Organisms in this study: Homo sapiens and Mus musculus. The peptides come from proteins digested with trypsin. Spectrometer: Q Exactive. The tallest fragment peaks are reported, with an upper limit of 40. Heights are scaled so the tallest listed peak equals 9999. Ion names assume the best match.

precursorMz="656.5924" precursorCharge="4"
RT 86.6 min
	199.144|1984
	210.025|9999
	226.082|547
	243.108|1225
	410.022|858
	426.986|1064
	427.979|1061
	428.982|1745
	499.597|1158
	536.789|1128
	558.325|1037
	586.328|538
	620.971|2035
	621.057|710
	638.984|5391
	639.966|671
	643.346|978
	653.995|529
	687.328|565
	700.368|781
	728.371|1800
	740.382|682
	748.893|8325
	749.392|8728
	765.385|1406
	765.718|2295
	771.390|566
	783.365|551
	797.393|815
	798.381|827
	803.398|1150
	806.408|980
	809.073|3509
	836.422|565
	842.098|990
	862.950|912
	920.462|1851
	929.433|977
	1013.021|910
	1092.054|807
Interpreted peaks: y12++ M+1 at 749.392, y12++ at 748.893, y21+++ at 809.073, b2 at 199.144, y15++ at 920.462, y19+++ at 728.371, y12+++ at 499.597, y8++ at 536.789, y22+++ at 842.098, y13++ at 806.408, y10++ at 643.346, y14++ at 862.950, y17++ at 1013.021, y19++ at 1092.054, y11++ at 700.368, y12-NH3++ at 740.382, y9++ at 586.328
Shortlist:
* VVNQGTGKDLDPNNVIIEQEERR, secure, 99%
Chemical formula: C109H183N35O40
Monoisotopic mass: 2622.3362 Da
Bonds covered: 12 of 22
Organism: Homo sapiens